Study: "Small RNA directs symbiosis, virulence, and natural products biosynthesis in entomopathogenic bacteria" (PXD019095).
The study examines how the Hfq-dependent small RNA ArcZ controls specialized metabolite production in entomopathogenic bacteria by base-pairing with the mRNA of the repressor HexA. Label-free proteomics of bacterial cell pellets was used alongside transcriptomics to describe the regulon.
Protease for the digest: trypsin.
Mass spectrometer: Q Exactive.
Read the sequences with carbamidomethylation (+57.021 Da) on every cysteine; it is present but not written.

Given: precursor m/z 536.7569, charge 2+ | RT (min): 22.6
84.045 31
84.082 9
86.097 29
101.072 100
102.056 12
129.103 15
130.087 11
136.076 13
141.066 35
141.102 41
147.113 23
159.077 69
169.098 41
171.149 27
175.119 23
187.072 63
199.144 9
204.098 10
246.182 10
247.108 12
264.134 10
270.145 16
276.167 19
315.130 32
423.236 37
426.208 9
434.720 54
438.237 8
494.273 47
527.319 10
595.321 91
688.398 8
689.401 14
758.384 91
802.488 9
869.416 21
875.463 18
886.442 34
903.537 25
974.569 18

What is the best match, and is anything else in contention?
#1 GEQYTAFTR - near certain

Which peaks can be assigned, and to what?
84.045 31 E-H2O immonium
84.082 9 unknown
86.097 29 unknown
101.072 100 Q immonium
102.056 12 E immonium
129.103 15 unknown
130.087 11 unknown
136.076 13 Y immonium
141.066 35 unknown
141.102 41 unknown
147.113 23 unknown
159.077 69 a2
169.098 41 unknown
171.149 27 unknown
175.119 23 y1
187.072 63 b2
199.144 9 unknown
204.098 10 unknown
246.182 10 unknown
247.108 12 unknown
264.134 10 unknown
270.145 16 unknown
276.167 19 y2
315.130 32 b3
423.236 37 y3
426.208 9 unknown
434.720 54 y7-H2O^2+
438.237 8 unknown
494.273 47 y4
527.319 10 unknown
595.321 91 y5
688.398 8 unknown
689.401 14 unknown
758.384 91 y6
802.488 9 unknown
869.416 21 y7-NH3
875.463 18 unknown
886.442 34 y7
903.537 25 unknown
974.569 18 unknown

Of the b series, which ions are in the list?
b2 and b3.